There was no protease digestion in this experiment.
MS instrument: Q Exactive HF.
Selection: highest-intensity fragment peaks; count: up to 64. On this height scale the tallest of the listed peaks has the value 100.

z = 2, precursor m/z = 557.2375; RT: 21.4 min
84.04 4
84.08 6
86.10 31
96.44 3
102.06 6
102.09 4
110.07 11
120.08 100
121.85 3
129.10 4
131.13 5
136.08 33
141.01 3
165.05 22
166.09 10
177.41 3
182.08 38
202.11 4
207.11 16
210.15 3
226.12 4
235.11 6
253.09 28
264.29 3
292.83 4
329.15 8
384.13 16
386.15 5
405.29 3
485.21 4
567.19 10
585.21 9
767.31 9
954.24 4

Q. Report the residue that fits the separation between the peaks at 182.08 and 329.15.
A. It works out to 147.07, which fits phenylalanine (F) (residue mass 147.07).

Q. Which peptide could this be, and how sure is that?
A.
1) DHMNSISFY 99%

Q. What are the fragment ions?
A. 86.10: L/I immonium, 110.07: H immonium, 120.08: F immonium, 136.08: Y immonium, 182.08: y1+, 207.11: internal SF-CO, 235.11: internal SF, 253.09: b2+, 329.15: y2+, 384.13: b3+, 567.19: b5-H2O+, 585.21: b5+, 767.31: b7-H2O+

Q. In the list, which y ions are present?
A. y1 and y2.

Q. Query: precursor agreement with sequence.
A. Expected m/z 557.2371; deviation +0.7 ppm.

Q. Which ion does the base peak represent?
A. That's F immonium at m/z 120.08, in other words the immonium ion of phenylalanine.